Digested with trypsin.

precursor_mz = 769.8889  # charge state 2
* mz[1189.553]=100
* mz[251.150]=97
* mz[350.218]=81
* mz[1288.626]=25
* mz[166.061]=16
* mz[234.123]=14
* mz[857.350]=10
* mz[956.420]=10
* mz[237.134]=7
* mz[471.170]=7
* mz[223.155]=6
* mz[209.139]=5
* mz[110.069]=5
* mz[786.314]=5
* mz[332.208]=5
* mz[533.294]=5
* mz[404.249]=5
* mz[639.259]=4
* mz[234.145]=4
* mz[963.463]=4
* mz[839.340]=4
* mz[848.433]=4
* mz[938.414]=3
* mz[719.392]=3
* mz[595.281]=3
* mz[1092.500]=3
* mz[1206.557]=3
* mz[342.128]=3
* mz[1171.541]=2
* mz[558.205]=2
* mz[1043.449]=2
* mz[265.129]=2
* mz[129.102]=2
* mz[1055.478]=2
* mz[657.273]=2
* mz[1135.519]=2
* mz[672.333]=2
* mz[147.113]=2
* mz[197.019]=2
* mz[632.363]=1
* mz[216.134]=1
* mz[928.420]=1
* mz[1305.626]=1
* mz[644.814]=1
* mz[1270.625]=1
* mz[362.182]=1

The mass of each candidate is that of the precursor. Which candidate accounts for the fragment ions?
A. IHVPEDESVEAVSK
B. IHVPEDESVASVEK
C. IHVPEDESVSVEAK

A, namely IHVPEDESVEAVSK. Matched fragment ions of the b and y series: 18 for A, 13 for B and 13 for C.

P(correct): 99%
Interpreted peaks:
y1	147.113
y2	234.145
y4	404.249
y5	533.294
y6	632.363
y7	719.392
y8	848.433
y9	963.463
y10	1092.500
y11	1189.553
y11++	595.281
y12	1288.626
y12++	644.814
b2	251.150
b3	350.218
b10	1135.519
b11	1206.557
b12	1305.626
y1-H2O	129.102
y2-H2O	216.134
y11-H2O	1171.541
y12-H2O	1270.625
b3-H2O	332.208
a2	223.155
internal HV-CO	209.139
internal HV	237.134
internal PED	342.128
internal PEDE	471.170
internal PEDES	558.205
internal PEDESV	657.273
imm. H	110.069